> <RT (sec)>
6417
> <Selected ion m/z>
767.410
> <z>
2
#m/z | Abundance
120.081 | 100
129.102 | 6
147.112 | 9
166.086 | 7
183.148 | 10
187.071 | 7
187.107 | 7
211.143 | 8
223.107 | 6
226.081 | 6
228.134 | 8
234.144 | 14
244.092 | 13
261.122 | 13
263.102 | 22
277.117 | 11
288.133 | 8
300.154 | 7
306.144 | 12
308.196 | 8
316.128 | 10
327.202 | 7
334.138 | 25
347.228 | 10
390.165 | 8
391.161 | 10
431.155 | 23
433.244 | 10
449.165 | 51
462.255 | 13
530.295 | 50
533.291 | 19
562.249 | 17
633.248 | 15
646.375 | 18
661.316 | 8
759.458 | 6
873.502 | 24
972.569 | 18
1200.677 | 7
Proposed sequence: [Formyl]-GTFDLVNILADLSK, probability 0.85
Theoretical neutral mass: 1532.8086 Da
Bonds covered: 12 of 13
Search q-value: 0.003
Source protein: Phosphoglycerate kinase (PGK1, Q9M7P7)
Location: 374-387
Protein's organism: Phaeodactylum tricornutum
Observed mass: 1532.805 Da
Identified fragments: 120.081 F immonium | 449.165 b4 | 334.138 b3 | 873.502 y8 | 431.155 b4-H2O | 263.102 internal FD | 533.291 y5 | 972.569 y9 | 646.375 y6 | 562.249 b5 | 234.144 y2 | 462.255 y4 | 306.144 a3 | 316.128 b3-H2O | 347.228 y3 | 147.112 y1 | 661.316 b6 | 228.134 internal NI | 187.071 b2 | 1200.677 y11 | 300.154 internal LAD | 327.202 internal LVN | 759.458 y7 | 129.102 y1-H2O

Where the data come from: In terms of species, the sample is from Phaeodactylum tricornutum. Sample details: material: cells. Proteolysis was carried out with trypsin. Acquisition was done on Q Exactive Plus.